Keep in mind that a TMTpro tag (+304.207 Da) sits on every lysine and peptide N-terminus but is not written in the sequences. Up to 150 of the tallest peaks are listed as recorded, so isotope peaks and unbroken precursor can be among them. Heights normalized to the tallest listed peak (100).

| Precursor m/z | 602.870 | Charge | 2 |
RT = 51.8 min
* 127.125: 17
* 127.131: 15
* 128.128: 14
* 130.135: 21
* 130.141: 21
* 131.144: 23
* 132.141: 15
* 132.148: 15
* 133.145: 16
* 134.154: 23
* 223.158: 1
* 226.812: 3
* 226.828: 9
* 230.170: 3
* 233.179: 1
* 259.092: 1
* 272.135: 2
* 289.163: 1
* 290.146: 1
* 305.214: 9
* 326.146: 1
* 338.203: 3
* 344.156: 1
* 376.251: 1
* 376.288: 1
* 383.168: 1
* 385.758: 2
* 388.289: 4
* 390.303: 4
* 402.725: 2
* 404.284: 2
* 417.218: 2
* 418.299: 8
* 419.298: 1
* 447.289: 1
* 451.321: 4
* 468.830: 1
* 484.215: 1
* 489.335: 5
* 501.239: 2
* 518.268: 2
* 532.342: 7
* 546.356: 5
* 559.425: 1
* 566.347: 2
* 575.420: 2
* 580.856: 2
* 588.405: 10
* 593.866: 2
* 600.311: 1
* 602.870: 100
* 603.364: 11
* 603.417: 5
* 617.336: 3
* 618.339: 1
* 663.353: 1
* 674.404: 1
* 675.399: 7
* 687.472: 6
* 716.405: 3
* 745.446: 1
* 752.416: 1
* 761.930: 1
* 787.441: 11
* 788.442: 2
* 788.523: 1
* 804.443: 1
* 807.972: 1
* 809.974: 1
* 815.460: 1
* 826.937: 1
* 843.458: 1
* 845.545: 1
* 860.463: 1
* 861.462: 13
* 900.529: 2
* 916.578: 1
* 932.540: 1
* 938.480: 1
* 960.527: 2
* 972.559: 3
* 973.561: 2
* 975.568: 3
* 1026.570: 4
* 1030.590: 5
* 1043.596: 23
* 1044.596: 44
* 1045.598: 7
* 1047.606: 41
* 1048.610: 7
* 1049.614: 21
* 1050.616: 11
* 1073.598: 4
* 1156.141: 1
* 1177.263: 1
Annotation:
| m/z | ion |
|---|---|
| 127.13 | reporter ion |
| 127.13 | reporter ion |
| 128.13 | reporter ion |
| 130.14 | reporter ion |
| 130.14 | reporter ion |
| 131.14 | reporter ion |
| 132.14 | reporter ion |
| 132.15 | reporter ion |
| 133.15 | reporter ion |
| 134.15 | reporter ion |
| 272.14 | y2-17 |
| 289.16 | y2 |
| 305.21 | intact tag |
| 344.16 | internal TGAN |
| 390.30 | a1 |
| 417.22 | y4 |
| 418.30 | b1 |
| 419.30 | b1 M+1 |
| 489.34 | b2 |
| 501.24 | y5-17 |
| 518.27 | y5 |
| 588.41 | b3 |
| 593.87 | parent-18(2+) |
| 600.31 | y6-17 |
| 602.87 | parent(2+) |
| 617.34 | y6 |
| 618.34 | y6 M+1 |
| 687.47 | b4 |
| 716.41 | y7 |
| 787.44 | y8 |
| 788.44 | y8 M+1 |
| 788.52 | b5 |
| 845.55 | b6 |
| 916.58 | b7 |
Peptide call: IAVVTGANR (prob. 99%)
Chemical formula: C46[13C]7H94N14[15N]2O15; Calculated mass: 1203.7260 Da; Share of listed intensity explained: 55%; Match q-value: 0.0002; Species: Bdellovibrio bacteriovorus; Precursor neutral mass: 1203.725 Da; Stretches of unproven order: N8-R9

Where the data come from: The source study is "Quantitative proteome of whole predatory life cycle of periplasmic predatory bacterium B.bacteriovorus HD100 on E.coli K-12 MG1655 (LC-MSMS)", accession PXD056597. Sample organism: Bdellovibrio bacteriovorus HD100. The sample: strain: HD100 and K-12 MG1655; material: cell pellet; genotype: wild type; medium: Ca/HEPES buffer. The digesting enzyme was trypsin. Spectrometer: Orbitrap Fusion Lumos.